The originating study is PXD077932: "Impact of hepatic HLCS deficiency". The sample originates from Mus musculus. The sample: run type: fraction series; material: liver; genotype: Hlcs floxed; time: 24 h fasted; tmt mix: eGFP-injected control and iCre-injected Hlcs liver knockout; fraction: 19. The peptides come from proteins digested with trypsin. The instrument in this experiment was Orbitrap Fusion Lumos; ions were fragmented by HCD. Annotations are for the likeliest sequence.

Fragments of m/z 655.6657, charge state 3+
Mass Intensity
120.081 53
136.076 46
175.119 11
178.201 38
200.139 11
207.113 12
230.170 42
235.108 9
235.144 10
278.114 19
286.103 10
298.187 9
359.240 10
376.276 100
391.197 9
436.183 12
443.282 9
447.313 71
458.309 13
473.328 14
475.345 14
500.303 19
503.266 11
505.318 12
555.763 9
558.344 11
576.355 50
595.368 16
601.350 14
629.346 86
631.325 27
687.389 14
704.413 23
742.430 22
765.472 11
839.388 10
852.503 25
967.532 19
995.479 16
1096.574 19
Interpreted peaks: y1 +K(tmt) = 376.276, y2 +A = 447.313, y3 +E = 576.355, y4 +Q = 704.413, b4 = 436.183, y3-H2O = 558.344, y4-NH3 = 687.389, int(AY-CO) = 207.113, int(AY) = 235.108, int(YN) = 278.114, int(YNI) = 391.197, imm. F = 120.081, imm. Y = 136.076, tag ion = 230.170
Potential peptides:
- SAYNIYVSESFQEAK(tmt): fairly high, 90%
Modified residues: a TMT 6/10/11-plex tag on K15 | Molecular formula: C86[13C]4H134N19[15N]O29 | Explained intensity: 50% | Bonds covered: 5 of 14 | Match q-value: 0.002 | Observed mass: 1963.975 Da